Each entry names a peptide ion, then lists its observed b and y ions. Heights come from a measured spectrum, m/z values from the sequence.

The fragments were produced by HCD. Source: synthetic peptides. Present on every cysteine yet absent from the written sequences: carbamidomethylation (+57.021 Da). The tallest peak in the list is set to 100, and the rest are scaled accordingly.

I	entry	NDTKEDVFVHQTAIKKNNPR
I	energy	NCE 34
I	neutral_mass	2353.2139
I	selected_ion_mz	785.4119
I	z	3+
1306.734: 6.00 <y11>,
1169.675: 8.00 <y10>,
1048.495: 2.00 <b9>,
1041.616: 14.00 <y9>,
1012.555: 4.00 <y17++>,
948.508: 12.00 <y16++>,
940.569: 8.00 <y8>,
883.987: 6.00 <y15++>,
869.532: 6.00 <y7>,
826.473: 6.00 <y14++>,
756.448: 10.00 <y6>,
703.405: 4.00 <y12++>,
657.310: 4.00 <b11++>,
653.871: 12.00 <y11++>,
628.353: 8.00 <y5>,
500.258: 4.00 <y4>,
331.125: 4.00 <b3>,
272.172: 100.00 <y2>,
230.077: 8.00 <b2>,
175.119: 14.00 <y1>

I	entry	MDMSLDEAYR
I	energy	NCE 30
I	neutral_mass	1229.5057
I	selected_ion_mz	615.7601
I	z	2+
1099.472: 52.98 <y9>,
984.445: 66.99 <y8>,
853.405: 100.00 <y7>,
766.373: 54.98 <y6>,
653.289: 64.01 <y5>,
538.262: 28.00 <y4>,
492.726: 5.00 <y8++>,
465.147: 7.00 <b4>,
409.219: 24.00 <y3>,
378.115: 12.00 <b3>,
338.182: 8.00 <y2>,
247.075: 81.01 <b2>,
175.119: 10.00 <y1>

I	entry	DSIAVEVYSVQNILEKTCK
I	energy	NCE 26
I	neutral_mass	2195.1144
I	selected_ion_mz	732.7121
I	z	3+
1482.762: 1.00 <y12>,
1319.699: 3.00 <y11>,
1133.598: 3.00 <y9>,
1005.540: 3.00 <y8>,
997.535: 11.00 <y17++>,
940.993: 100.00 <y16++>,
905.474: 70.02 <y15++>,
891.497: 1.00 <y7>,
855.940: 75.00 <y14++>,
791.419: 23.00 <y13++>,
778.413: 4.00 <y6>,
741.885: 28.00 <y12++>,
714.367: 2.00 <b7>,
660.353: 9.00 <y11++>,
616.837: 2.00 <y10++>,
615.298: 3.00 <b6>,
567.303: 1.00 <y9++>,
536.286: 4.00 <y4>,
486.256: 7.00 <b5>,
408.191: 3.00 <y3>,
387.187: 29.00 <b4>,
316.150: 23.00 <b3>,
307.143: 2.00 <y2>,
203.066: 9.00 <b2>

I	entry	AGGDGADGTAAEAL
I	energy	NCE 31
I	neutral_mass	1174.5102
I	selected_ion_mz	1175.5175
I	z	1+
1044.423: 36.18 <b13>,
973.386: 68.07 <b12>,
844.343: 65.97 <b11>,
773.306: 78.71 <b10>,
702.269: 78.71 <b9>,
601.221: 25.54 <b8>,
544.200: 100.00 <b7>,
429.173: 63.82 <b6>,
358.136: 46.80 <b5>,
301.114: 70.21 <b4>

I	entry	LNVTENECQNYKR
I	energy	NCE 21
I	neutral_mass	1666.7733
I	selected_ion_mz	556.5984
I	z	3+
868.409: 1.00 <y6>,
777.852: 36.01 <y12++>,
720.830: 100.00 <y11++>,
671.296: 85.99 <y10++>,
620.772: 29.00 <y9++>,
556.251: 47.00 <y8++>,
499.230: 2.00 <y7++>,
434.708: 2.00 <y6++>,
428.250: 2.00 <b4>,
327.203: 9.00 <b3>,
228.134: 39.99 <b2>

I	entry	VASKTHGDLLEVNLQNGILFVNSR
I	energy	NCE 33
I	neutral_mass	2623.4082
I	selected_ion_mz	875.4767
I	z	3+
1477.801: 7.00 <b14>,
1374.749: 16.00 <y12>,
1364.717: 11.00 <b13>,
1260.706: 15.00 <y11>,
1250.674: 16.00 <b12>,
1151.605: 30.00 <b11>,
1147.622: 52.00 <y10>,
1022.563: 25.00 <b10>,
1019.563: 89.01 <y9>,
909.479: 24.00 <b9>,
905.520: 66.02 <y8>,
888.966: 5.00 <b17++>,
860.455: 4.00 <b16++>,
848.499: 22.00 <y7>,
796.395: 12.00 <b8>,
739.404: 14.00 <b14++>,
737.412: 8.00 <y13++>,
735.415: 100.00 <y6>,
682.862: 14.00 <b13++>,
625.841: 16.00 <b12++>,
624.346: 13.00 <b6>,
622.331: 58.98 <y5>,
576.306: 29.00 <b11++>,
511.785: 11.00 <b10++>,
487.287: 5.00 <b5>,
475.262: 30.00 <y4>,
455.243: 13.00 <b9++>,
398.701: 8.00 <b8++>,
376.194: 28.00 <y3>,
262.151: 11.00 <y2>,
258.145: 4.00 <b3>,
175.119: 23.00 <y1>,
171.113: 18.99 <b2>

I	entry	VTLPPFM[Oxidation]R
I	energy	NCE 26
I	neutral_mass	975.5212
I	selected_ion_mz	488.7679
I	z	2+
877.460: 4.00 <y7>,
776.412: 14.00 <y6>,
663.328: 75.00 <y5>,
566.276: 18.01 <y4>,
388.710: 12.00 <y6++>,
332.168: 100.00 <y5++>,
283.641: 3.00 <y4++>,
201.123: 12.00 <b2>

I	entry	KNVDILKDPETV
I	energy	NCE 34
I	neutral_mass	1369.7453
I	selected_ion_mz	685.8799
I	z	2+
1242.658: 14.29 <y11>,
1152.626: 16.67 <b10>,
1128.615: 16.67 <y10>,
1029.546: 26.19 <y9>,
926.531: 64.30 <b8>,
914.519: 16.67 <y8>,
811.504: 19.06 <b7>,
801.435: 50.00 <y7>,
688.351: 66.69 <y6>,
683.409: 64.30 <b6>,
627.340: 35.73 <b11++>,
576.817: 38.11 <b10++>,
570.325: 69.07 <b5>,
560.256: 26.19 <y5>,
512.295: 16.67 <b9++>,
463.769: 26.19 <b8++>,
457.241: 61.92 <b4>,
445.229: 100.00 <y4>,
348.177: 7.14 <y3>,
342.214: 52.38 <b3>,
243.145: 45.23 <b2>,
219.134: 83.37 <y2>,
118.086: 21.44 <y1>

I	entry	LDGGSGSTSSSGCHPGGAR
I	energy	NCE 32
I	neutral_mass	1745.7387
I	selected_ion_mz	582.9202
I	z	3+
1317.560: 1.00 <y14>,
1260.539: 3.00 <y13>,
1173.507: 11.00 <y12>,
1072.459: 20.00 <y11>,
985.427: 20.00 <y10>,
898.395: 22.00 <y9>,
817.335: 77.00 <y18++>,
811.363: 18.99 <y8>,
759.821: 100.00 <y17++>,
754.341: 8.00 <y7>,
731.310: 26.00 <y16++>,
702.800: 38.99 <y15++>,
659.284: 72.02 <y14++>,
630.773: 37.01 <y13++>,
594.311: 17.00 <y6>,
587.257: 46.00 <y12++>,
536.733: 35.01 <y11++>,
493.217: 17.00 <y10++>,
457.252: 85.01 <y5>,
449.701: 9.00 <y9++>,
406.185: 4.00 <y8++>,
360.199: 6.00 <y4>,
343.161: 4.00 <b4>,
303.178: 3.00 <y3>,
297.659: 1.00 <y6++>,
286.140: 8.00 <b3>,
246.156: 1.00 <y2>,
229.118: 36.01 <b2>,
175.119: 5.00 <y1>

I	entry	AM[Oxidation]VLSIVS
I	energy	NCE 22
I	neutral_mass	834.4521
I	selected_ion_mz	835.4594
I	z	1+
730.417: 100.00 <b7>,
631.348: 81.98 <b6>,
518.264: 34.01 <b5>,
431.232: 50.98 <b4>,
405.234: 3.00 <y4>,
318.148: 39.99 <b3>,
219.080: 5.00 <b2>,
205.118: 1.00 <y2>

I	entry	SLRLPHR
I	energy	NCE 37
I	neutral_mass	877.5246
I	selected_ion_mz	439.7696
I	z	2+
704.420: 30.00 <b6>,
567.361: 7.00 <b5>,
522.315: 35.01 <y4>,
470.309: 27.00 <b4>,
409.231: 52.00 <y3>,
357.224: 39.99 <b3>,
352.714: 7.00 <b6++>,
339.712: 3.00 <y5++>,
312.178: 7.00 <y2>,
284.184: 3.00 <b5++>,
201.123: 24.00 <b2>,
175.119: 100.00 <y1>

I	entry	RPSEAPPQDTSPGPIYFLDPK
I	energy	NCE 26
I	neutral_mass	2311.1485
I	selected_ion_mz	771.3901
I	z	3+
1449.726: 3.00 <y13>,
1334.699: 3.00 <y12>,
1320.618: 4.00 <b13>,
1233.651: 13.00 <y11>,
1166.544: 49.00 <b11>,
1146.619: 100.00 <y10>,
1079.512: 10.00 <b10>,
1049.567: 17.00 <y9>,
992.545: 15.00 <y8>,
978.464: 23.00 <b9>,
977.489: 2.00 <b18++>,
921.967: 1.00 <y17++>,
895.492: 2.00 <y7>,
886.449: 6.00 <y16++>,
863.437: 22.00 <b8>,
847.413: 3.00 <b16++>,
837.922: 1.00 <y15++>,
782.408: 12.00 <y6>,
765.881: 2.00 <b15++>,
735.378: 1.00 <b7>,
709.339: 1.00 <b14++>,
660.813: 3.00 <b13++>,
638.326: 15.00 <b6>,
632.302: 1.00 <b12++>,
619.345: 8.00 <y5>,
617.329: 10.00 <y11++>,
583.775: 15.00 <b11++>,
573.813: 66.99 <y10++>,
541.273: 79.98 <b5>,
540.259: 35.01 <b10++>,
525.287: 3.00 <y9++>,
496.776: 14.00 <y8++>,
489.736: 17.00 <b9++>,
472.277: 3.00 <y4>,
470.236: 9.00 <b4>,
432.222: 14.00 <b8++>,
368.193: 8.00 <b7++>,
359.193: 5.00 <y3>,
319.666: 26.00 <b6++>,
271.140: 1.00 <b5++>,
254.161: 3.00 <b2>,
244.166: 64.99 <y2>,
147.113: 5.00 <y1>

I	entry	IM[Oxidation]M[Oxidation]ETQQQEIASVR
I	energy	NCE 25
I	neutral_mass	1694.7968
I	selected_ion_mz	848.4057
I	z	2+
1521.692: 2.00 <b13>,
1435.685: 60.99 <y12>,
1422.624: 4.00 <b12>,
1335.592: 14.00 <b11>,
1288.649: 32.01 <y11>,
1264.555: 22.00 <b10>,
1159.607: 56.01 <y10>,
1151.471: 18.01 <b9>,
1058.559: 47.00 <y9>,
1022.428: 12.00 <b8>,
930.500: 54.00 <y8>,
894.370: 18.99 <b7>,
802.442: 48.00 <y7>,
791.864: 49.00 <y13++>,
766.311: 21.00 <b6>,
718.346: 41.99 <y12++>,
674.383: 37.01 <y6>,
638.252: 17.00 <b5>,
580.307: 1.00 <y10++>,
545.341: 40.99 <y5>,
537.205: 33.01 <b4>,
432.257: 100.00 <y4>,
408.162: 21.00 <b3>,
361.219: 74.02 <y3>,
274.187: 21.00 <y2>,
261.127: 47.00 <b2>,
175.119: 37.01 <y1>

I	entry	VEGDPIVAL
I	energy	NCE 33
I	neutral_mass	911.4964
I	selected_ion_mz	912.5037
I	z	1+
781.409: 10.00 <b8>,
710.372: 31.01 <b7>,
611.304: 100.00 <b6>,
512.344: 27.00 <y5>,
498.219: 42.99 <b5>,
401.167: 79.00 <b4>,
302.207: 11.00 <y3>,
286.140: 10.00 <b3>,
229.118: 42.99 <b2>,
203.139: 5.00 <y2>